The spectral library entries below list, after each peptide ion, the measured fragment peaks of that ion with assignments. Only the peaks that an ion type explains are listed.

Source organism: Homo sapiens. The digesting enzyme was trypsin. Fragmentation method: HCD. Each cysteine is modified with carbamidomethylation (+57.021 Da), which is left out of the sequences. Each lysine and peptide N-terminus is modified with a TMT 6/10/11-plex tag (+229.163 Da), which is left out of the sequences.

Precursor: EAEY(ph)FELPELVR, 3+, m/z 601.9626
102.055,19 imm. E
120.081,88 imm. F
136.075,10 imm. Y
158.092,6 y1-NH3
175.119,36 y1
199.107,16 int(PE-CO)
216.042,51 imm. Y(ph)
227.102,26 int(PE)
230.170,30 tag ion
243.133,5 int(EL)
257.160,6 y2-NH3
274.186,5 y2
277.117,14 int(FE)
307.186,36 y5++
340.186,20 int(ELP)
359.212,20 b1
387.270,30 y3
402.254,5 a2
430.249,18 b2
516.312,22 y4
531.296,10 a3
559.291,62 b3
596.338,6 y5-NH3
613.365,100 y5
726.448,14 y6
774.323,6 a4
802.320,52 b4
855.490,7 y7
921.393,13 a5
949.388,22 b5
1050.438,9 a6
1078.430,28 b6
1079.433,32 b6 isotope
P(correct): 99%